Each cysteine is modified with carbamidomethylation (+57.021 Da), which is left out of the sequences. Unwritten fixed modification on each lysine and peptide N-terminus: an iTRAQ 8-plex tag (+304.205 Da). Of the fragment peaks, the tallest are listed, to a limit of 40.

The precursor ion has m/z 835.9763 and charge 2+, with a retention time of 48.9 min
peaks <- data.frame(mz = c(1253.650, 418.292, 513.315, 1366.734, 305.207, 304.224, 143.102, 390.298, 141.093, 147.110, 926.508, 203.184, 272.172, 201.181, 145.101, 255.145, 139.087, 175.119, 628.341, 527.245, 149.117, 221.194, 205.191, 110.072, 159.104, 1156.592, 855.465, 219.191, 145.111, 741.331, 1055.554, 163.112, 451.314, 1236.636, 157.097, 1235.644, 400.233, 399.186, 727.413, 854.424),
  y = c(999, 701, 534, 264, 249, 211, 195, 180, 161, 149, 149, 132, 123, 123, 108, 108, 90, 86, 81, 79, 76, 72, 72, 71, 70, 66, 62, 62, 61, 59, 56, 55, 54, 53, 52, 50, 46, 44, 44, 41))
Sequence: LPTEAQVDLQPR
Confidence: probable
Other candidates: none close
Mods: only the fixed ones
Elemental formula: C66[13C]7H123N20[15N]O23
Calculated mass: 1669.9306 Da
Matched intensity: 59%
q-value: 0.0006
Measured neutral mass: 1669.938 Da
Order not shown by the fragments: none
Assigned peaks:
y1: 175.119
y2-NH3: 255.145
y2: 272.172
a1: 390.298
internal-PTEA: 399.186
y3: 400.233
b1: 418.292
y4: 513.315
internal-PTEAQ: 527.245
y5: 628.341
y6: 727.413
y7: 855.465
y8: 926.508
y9: 1055.554
y10: 1156.592
y11-H2O: 1235.644
y11-NH3: 1236.636
y11: 1253.650

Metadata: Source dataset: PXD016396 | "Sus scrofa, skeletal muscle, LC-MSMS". The sample comes from Sus scrofa domesticus. Muscle lysed in SDS/urea buffer with PMSF, reduced with TCEP, alkylated with iodoacetamide, trypsin digested, iTRAQ 8-plex labelled, pooled and fractionated; nano-LC-MS/MS on an Orbitrap instrument. Experimental condition: run type: fraction series; strain: Duroc x Landrace x Large White crossbred; material: longissimus dorsi skeletal muscle; multiplexed diets: control (1.31% lysine), lysine deficiency (0.83% lysine), lysine rescue, pooled reference; fraction: 14. Peptides were produced with trypsin as the protease. Fragmentation by HCD; spectra measured on Orbitrap Fusion.